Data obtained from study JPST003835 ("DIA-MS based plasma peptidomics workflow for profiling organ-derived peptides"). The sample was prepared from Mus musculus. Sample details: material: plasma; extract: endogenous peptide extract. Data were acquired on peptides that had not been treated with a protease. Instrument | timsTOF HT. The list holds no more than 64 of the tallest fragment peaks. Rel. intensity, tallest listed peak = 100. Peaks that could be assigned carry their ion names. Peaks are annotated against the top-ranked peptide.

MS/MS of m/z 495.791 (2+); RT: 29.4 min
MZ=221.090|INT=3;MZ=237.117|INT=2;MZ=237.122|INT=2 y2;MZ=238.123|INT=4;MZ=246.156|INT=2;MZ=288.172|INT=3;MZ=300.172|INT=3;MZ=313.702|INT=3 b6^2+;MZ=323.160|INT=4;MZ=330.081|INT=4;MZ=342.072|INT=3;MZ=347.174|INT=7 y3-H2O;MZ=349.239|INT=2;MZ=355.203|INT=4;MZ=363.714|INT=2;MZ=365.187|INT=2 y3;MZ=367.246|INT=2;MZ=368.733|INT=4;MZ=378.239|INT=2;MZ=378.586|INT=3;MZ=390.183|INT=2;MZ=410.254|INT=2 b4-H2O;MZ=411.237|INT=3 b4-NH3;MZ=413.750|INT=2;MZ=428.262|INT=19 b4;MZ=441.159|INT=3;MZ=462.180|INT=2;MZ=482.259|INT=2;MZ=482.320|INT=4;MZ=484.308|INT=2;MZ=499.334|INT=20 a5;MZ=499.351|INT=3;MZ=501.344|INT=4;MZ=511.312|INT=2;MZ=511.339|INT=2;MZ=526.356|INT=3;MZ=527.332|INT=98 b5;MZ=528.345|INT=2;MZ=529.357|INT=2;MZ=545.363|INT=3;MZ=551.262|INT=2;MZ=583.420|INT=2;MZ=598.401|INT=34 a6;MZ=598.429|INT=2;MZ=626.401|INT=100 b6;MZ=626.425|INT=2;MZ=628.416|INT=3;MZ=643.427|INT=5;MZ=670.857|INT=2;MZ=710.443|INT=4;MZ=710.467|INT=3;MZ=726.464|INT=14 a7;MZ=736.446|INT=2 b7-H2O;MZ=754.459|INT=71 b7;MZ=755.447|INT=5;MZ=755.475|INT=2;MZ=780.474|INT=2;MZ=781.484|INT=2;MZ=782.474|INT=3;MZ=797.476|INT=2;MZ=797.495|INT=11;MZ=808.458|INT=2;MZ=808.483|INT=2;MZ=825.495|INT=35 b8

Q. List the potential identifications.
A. RGLTVVQAF
Confidence: 0.99

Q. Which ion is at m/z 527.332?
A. m/z 527.332 is assigned as b5, that is, the first 5 residues (RGLTV), charge 1+.

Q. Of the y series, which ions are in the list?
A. y2 and y3.

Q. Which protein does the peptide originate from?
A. Farnesyl pyrophosphate synthase (Fdps, Q920E5), residues 60 to 68.